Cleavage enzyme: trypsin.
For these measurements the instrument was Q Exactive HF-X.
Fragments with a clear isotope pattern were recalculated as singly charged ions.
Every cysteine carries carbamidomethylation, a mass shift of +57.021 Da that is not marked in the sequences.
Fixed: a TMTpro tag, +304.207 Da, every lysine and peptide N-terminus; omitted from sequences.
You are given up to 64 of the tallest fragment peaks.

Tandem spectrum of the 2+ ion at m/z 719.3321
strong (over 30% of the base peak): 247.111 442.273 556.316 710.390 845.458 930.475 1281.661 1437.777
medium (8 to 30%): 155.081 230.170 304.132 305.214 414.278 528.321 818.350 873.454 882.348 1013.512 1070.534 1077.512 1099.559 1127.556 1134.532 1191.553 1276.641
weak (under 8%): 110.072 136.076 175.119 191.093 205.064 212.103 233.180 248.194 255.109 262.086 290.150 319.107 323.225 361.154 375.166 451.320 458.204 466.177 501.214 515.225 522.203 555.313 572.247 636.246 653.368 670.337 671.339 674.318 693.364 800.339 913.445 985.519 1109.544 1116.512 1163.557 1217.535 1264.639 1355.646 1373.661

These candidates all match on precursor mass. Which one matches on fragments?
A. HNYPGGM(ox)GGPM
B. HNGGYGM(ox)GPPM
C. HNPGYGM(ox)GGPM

Candidate C: HNPGYGM(ox)GGPM.

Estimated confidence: 99%
Fragment matches:
- 247.111: y2
- 304.132: y3
- 361.154: y4
- 882.348: y9
- 442.273: b1
- 556.316: b2
- 653.368: b3
- 710.390: b4
- 873.454: b5
- 930.475: b6
- 1077.512: b7
- 1134.532: b8
- 1191.553: b9
- 501.214: y6-CH4SO
- 818.350: y9-CH4SO
- 693.364: b4-NH3
- 913.445: b6-NH3
- 1013.512: b7-CH4SO
- 1070.534: b8-CH4SO
- 1116.512: b8-H2O
- 1127.556: b9-CH4SO
- 414.278: a1
- 528.321: a2
- 845.458: a5
- 1163.557: a9
- 155.081: PG internal
- 205.064: GM(ox) internal
- 212.103: NP internal
- 262.086: GM(ox)G internal
- 319.107: GM(ox)GG internal
- 375.166: PGYG internal
- 522.203: PGYGM(ox) internal
- 110.072: imm H
- 136.076: imm Y
- 305.214: tag ion